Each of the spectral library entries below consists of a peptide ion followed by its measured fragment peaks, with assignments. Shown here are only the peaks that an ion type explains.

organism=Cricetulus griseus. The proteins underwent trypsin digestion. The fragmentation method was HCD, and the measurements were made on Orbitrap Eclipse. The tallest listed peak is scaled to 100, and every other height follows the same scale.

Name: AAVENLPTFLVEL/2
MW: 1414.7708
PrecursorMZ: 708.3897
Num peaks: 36
185.164 5 internal LV-CO
201.123 14 internal VE-CO
213.159 6 internal LV
228.134 5 internal NL
229.117 29 internal VE
242.150 9 b3
243.133 100 y2-H2O
261.142 15 y2
328.164 5 internal PTF-H2O
342.201 3 y3-H2O
343.158 4 internal VEN
346.176 13 internal PTF
357.176 4 internal ENL
360.218 7 y3
371.193 6 b4
456.244 4 internal VENL
459.258 25 internal LPTF
468.208 7 b5-NH3
485.236 5 b5
558.325 17 internal PTFLV
570.320 6 a6
581.293 14 b6-NH3
598.316 29 b6
687.371 14 internal PTFLVE
778.411 5 b8-H2O
779.391 3 b8-NH3
796.419 8 b8
800.448 3 y7-H2O
818.455 8 y7
915.497 7 a9
925.472 13 b9-H2O
926.459 10 b9-NH3
943.485 28 b9
1028.565 5 y9-NH3
1039.534 5 b10-NH3
1056.565 20 b10
Estimated probability: 0.99

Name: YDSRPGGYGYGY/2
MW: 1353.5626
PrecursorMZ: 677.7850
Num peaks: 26
182.080 76 y1
221.091 21 y2-H2O
239.102 100 y2
251.101 11 a2
278.113 6 internal GGY
279.096 13 b2
402.164 9 y3
441.177 7 y4-H2O
477.208 10 b9++
522.228 28 b4
578.244 8 b11-H2O++
587.249 8 b11++
668.782 14 p-H2O++
733.323 9 b7
833.335 13 y8
868.392 18 a8
896.384 25 b8
925.415 12 a9
953.407 81 b9
989.438 6 y9
1076.473 27 y10
1088.477 50 a10
1116.469 67 b10
1145.493 9 a11
1173.492 39 b11
1191.502 17 y11
Estimated probability: 0.99